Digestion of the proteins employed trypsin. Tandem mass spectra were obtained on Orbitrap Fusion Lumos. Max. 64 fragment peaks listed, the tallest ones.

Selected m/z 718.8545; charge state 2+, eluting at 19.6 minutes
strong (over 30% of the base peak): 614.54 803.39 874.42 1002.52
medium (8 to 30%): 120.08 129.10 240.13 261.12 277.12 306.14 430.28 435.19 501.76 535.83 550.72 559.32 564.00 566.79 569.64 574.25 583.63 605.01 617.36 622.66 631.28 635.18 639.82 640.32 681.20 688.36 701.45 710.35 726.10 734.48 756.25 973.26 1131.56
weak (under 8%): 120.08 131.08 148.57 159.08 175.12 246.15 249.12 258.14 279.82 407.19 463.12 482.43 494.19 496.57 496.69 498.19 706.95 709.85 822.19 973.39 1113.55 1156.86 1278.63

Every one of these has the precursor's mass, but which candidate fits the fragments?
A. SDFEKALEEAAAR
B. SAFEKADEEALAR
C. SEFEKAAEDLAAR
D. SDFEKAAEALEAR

Best fit: B

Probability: 0.99
Fragment matches: imm. F (120.08); a2 (131.08); b2 (159.08); y1 (175.12); int. EK-H2O (240.13); y2 (246.15); int. FE-CO (249.12); int. EK (258.14); int. FE (277.12); b3 (306.14); a4 (407.19); y4 (430.28); b4 (435.19); y9²⁺ (501.76); y5 (559.32); y11²⁺ (639.82); y11²⁺+i (640.32); y6 (688.36); p-H2O²⁺ (709.85); y7 (803.39); y8 (874.42); y9 (1002.52); y10-H2O (1113.55); y10 (1131.56); y11 (1278.63)